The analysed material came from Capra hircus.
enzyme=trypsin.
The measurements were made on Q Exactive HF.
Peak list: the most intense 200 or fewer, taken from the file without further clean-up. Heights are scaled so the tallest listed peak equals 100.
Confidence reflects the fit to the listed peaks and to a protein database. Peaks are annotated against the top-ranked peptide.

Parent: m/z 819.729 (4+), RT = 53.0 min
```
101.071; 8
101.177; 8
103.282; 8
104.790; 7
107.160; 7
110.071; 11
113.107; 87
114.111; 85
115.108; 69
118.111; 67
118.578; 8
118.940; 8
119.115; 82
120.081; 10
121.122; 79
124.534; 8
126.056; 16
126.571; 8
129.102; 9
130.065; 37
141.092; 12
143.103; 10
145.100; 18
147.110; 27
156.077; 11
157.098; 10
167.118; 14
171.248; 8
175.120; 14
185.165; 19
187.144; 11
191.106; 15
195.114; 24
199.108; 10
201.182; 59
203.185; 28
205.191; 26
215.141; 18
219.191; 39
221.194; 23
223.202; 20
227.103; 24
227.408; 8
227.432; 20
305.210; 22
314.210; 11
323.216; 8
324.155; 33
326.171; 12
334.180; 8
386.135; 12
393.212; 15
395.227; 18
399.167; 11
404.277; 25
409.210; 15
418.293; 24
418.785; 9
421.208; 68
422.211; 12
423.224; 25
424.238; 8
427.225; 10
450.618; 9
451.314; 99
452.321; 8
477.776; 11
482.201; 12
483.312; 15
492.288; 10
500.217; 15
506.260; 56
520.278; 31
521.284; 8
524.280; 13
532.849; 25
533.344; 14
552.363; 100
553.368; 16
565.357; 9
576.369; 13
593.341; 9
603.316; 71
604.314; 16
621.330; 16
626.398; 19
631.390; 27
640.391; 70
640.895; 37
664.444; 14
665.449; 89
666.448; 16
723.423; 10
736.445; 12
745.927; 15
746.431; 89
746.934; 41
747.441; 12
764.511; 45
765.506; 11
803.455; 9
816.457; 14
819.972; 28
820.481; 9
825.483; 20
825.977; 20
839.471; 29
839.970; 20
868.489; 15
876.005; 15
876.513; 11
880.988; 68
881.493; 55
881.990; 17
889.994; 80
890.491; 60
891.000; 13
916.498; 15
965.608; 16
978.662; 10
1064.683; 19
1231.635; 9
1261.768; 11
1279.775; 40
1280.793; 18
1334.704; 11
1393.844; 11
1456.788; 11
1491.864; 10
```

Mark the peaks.
451.314 = y1, 552.363 = y2, 665.449 = y3, 764.511 = y4, 978.662 = y6, 404.277 = b1, 418.785 = b2²⁺, 965.608 = b3, 483.312 = b3²⁺, 1064.683 = b4, 532.849 = b4²⁺, 576.369 = b5²⁺, 1279.775 = b6, 640.391 = b6²⁺, 1491.864 = b8, 746.431 = b8²⁺, 839.471 = b9²⁺, 889.994 = b10²⁺, 1261.768 = b6-H2O, 631.390 = b6-H2O²⁺, 880.988 = b10-H2O²⁺, 324.155 = internal-PPE, 326.171 = internal-PEV, 393.212 = internal-TPPP, 399.167 = internal-PN[+0.9840]W, 421.208 = internal-PPPE, 423.224 = internal-PPEV, 101.071 = imm(Q), 305.210 = intact tag, 113.107 = tag reporter, 114.111 = tag reporter, 115.108 = tag reporter, 118.111 = tag reporter, 119.115 = tag reporter, 121.122 = tag reporter, 422.211 = internal-PPPE+i, 452.321 = y1+i, 553.368 = y2+i, 640.895 = b6²⁺+i, 666.448 = y3+i, 746.934 = b8²⁺+i, 747.441 = b8²⁺+2i, 839.970 = b9²⁺+i, 881.493 = b10-H2O²⁺+i, 881.990 = b10-H2O²⁺+2i, 890.491 = b10²⁺+i, 891.000 = b10²⁺+2i

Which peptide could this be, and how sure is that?
[+304.2054]-VK[+304.2054]EVSQPN[+0.9840]WTPPPEVTLVLTK[+304.2054], 0.95

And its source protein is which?
Protein disulfide-isomerase (A0A8C2N8U2), residues 284 to 304; the same sequence is also encoded elsewhere (other genes: 1).